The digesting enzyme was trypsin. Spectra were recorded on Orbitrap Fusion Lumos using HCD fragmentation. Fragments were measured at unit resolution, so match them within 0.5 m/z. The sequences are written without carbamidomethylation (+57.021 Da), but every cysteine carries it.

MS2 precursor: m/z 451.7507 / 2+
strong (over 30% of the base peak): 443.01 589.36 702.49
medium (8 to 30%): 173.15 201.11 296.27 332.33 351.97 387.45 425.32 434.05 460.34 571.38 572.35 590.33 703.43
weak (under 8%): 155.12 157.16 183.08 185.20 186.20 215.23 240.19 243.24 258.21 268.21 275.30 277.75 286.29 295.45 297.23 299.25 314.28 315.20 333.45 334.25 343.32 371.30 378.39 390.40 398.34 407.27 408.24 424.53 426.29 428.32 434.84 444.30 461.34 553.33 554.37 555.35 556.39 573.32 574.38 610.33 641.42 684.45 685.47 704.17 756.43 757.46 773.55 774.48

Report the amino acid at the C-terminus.
Lysine, symbol K.

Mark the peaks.
- 275.30: y2
- 332.33: y3
- 460.34: y4
- 589.36: y5
- 702.49: y6
- 351.97: y6++
- 773.55: y7
- 387.45: y7++
- 201.11: b2
- 571.38: b5
- 756.43: b7
- 258.21: y2-NH3
- 183.08: b2-H2O
- 296.27: b3-H2O
- 425.32: b4-H2O
- 554.37: b5-NH3
- 173.15: a2
- 286.29: a3
- 443.01: p-H2O++
- 426.29: b4-H2O 13C
- 461.34: y4 13C
- 555.35: b5-NH3 13C
- 590.33: y5 13C
- 703.43: y6 13C
- 757.46: b7 13C
- 774.48: y7 13C

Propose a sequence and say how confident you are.
EALEQGKK - 0.99

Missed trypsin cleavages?
1, located after K7.

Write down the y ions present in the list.
y2, y3, y4, y5, y6 and y7.

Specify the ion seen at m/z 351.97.
mz=351.97; ion=y6++; description=the last 6 residues (LEQGKK), charge 2+

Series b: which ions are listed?
b2, b5 and b7.